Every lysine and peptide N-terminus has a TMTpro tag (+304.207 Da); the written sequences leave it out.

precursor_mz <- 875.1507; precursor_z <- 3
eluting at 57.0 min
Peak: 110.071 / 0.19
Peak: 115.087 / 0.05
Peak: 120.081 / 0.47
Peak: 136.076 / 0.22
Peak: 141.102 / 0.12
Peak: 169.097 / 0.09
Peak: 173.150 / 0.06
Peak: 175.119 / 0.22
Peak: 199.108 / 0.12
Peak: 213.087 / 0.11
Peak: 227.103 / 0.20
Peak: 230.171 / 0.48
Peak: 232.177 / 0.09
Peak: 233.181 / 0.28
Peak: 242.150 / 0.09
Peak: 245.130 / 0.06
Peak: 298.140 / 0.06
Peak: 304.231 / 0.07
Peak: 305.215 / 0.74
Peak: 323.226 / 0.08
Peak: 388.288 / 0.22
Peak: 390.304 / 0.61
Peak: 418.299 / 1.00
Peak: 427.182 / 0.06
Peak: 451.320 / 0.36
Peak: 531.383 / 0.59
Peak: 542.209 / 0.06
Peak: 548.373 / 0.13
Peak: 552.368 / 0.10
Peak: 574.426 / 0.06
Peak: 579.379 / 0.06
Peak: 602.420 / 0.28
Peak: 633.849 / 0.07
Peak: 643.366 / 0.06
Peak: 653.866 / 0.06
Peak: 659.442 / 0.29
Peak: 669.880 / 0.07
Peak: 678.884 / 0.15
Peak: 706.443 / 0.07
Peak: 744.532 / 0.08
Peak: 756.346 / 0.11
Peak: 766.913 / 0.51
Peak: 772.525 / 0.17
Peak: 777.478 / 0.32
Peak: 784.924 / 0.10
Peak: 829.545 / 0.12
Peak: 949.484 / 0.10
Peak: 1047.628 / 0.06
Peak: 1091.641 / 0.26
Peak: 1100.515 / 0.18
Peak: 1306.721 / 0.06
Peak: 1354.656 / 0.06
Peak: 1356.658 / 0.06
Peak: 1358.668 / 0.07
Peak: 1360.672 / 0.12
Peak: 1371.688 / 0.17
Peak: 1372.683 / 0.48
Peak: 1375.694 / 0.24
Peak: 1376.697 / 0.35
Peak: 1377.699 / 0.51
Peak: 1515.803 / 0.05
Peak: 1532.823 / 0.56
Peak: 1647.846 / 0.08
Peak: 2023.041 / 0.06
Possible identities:
- ILAGLGFDPEMQNRPTQK (0.99)
Mods: only the fixed ones | Formula: C104[13C]14H193N27[15N]4O33S | Theoretical neutral mass: 2622.4449 Da | Precursor mass error: -5.6 ppm | Protein: ATP-binding cassette sub-family F member 1 (ABCF1, Q8NE71) | Location: 434-451 | Taxon: Homo sapiens | Stretches of unproven order: P9-E10, M11-Q12, N13-R14, P15-T16
Interpreted peaks:
Peak: 110.071 / 0.19 ?
Peak: 115.087 / 0.05 ?
Peak: 120.081 / 0.47 immonium F
Peak: 136.076 / 0.22 ?
Peak: 141.102 / 0.12 ?
Peak: 169.097 / 0.09 ?
Peak: 173.150 / 0.06 ?
Peak: 175.119 / 0.22 ?
Peak: 199.108 / 0.12 int PT
Peak: 213.087 / 0.11 int DP
Peak: 227.103 / 0.20 int PE
Peak: 230.171 / 0.48 ?
Peak: 232.177 / 0.09 ?
Peak: 233.181 / 0.28 ?
Peak: 242.150 / 0.09 int LAG
Peak: 245.130 / 0.06 ?
Peak: 298.140 / 0.06 ?
Peak: 304.231 / 0.07 ?
Peak: 305.215 / 0.74 tag ion
Peak: 323.226 / 0.08 ?
Peak: 388.288 / 0.22 ?
Peak: 390.304 / 0.61 a1
Peak: 418.299 / 1.00 b1
Peak: 427.182 / 0.06 ?
Peak: 451.320 / 0.36 y1
Peak: 531.383 / 0.59 b2
Peak: 542.209 / 0.06 ?
Peak: 548.373 / 0.13 ?
Peak: 552.368 / 0.10 ?
Peak: 574.426 / 0.06 a3
Peak: 579.379 / 0.06 y2
Peak: 602.420 / 0.28 b3
Peak: 633.849 / 0.07 ?
Peak: 643.366 / 0.06 ?
Peak: 653.866 / 0.06 y8²⁺
Peak: 659.442 / 0.29 b4
Peak: 669.880 / 0.07 ?
Peak: 678.884 / 0.15 ?
Peak: 706.443 / 0.07 ?
Peak: 744.532 / 0.08 a5
Peak: 756.346 / 0.11 int PEMQNR
Peak: 766.913 / 0.51 y10²⁺
Peak: 772.525 / 0.17 b5
Peak: 777.478 / 0.32 y4
Peak: 784.924 / 0.10 ?
Peak: 829.545 / 0.12 b6
Peak: 949.484 / 0.10 ?
Peak: 1047.628 / 0.06 y6
Peak: 1091.641 / 0.26 b8
Peak: 1100.515 / 0.18 ?
Peak: 1306.721 / 0.06 y8
Peak: 1354.656 / 0.06 ?
Peak: 1356.658 / 0.06 ?
Peak: 1358.668 / 0.07 ?
Peak: 1360.672 / 0.12 ?
Peak: 1371.688 / 0.17 ?
Peak: 1372.683 / 0.48 ?
Peak: 1375.694 / 0.24 ?
Peak: 1376.697 / 0.35 ?
Peak: 1377.699 / 0.51 ?
Peak: 1515.803 / 0.05 y10-NH3
Peak: 1532.823 / 0.56 y10
Peak: 1647.846 / 0.08 y11
Peak: 2023.041 / 0.06 ?

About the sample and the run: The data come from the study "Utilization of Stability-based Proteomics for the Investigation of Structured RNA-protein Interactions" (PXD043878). Taxon: Homo sapiens. Recorded for this sample: strain: LNCaP; material: nuclear lysate. Protease used: trypsin. Fragmentation was carried out by HCD, with Orbitrap Exploris 480 as the instrument.